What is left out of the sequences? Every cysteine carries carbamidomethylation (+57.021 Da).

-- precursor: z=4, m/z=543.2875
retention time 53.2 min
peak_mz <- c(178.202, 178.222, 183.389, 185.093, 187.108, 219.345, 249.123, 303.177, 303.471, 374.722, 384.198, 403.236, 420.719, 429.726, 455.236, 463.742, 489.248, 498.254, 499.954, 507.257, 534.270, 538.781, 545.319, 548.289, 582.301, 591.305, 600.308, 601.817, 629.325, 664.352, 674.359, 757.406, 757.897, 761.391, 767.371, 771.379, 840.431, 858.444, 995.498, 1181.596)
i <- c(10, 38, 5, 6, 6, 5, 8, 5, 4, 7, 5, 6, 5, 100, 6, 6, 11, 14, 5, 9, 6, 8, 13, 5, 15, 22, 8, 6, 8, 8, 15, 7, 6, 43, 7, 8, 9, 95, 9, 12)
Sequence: EFKEHIAASVSIPSEK[+114.0429]QR
Confidence: fairly confident
Modified residues: a diglycine remnant of ubiquitin on K16 | Calculated mass: 2169.1178 Da | Bonds covered: 8 of 17 | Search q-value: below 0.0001 | Protein match: Large proline-rich protein BAG6 (BAG6, P46379) | Taxon: Homo sapiens | Order taken from the database: E1-A8, V10-S11, Q17-R18
Marked peaks:
185.093 int. PS
187.108 int. SV
249.123 a2
303.177 y2
420.719 y6-H2O++
429.726 y6++
463.742 b8++
498.254 b9-H2O++
507.257 b9++
538.781 p-H2O++++
545.319 y3
591.305 b11-H2O++
600.308 b11++
674.359 y4
761.391 y5
767.371 b6-NH3
840.431 y6-H2O
858.444 y6
995.498 b9-H2O
1181.596 b11-H2O

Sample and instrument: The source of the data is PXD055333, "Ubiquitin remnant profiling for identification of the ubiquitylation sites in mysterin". This one is from Homo sapiens. The sample: strain: HEK293T; material: cells; extract: K-ε-GG ubiquitin remnant peptide enrichment. The proteins had been digested by trypsin. The instrument was Orbitrap Fusion Lumos, and the fragmentation method was HCD.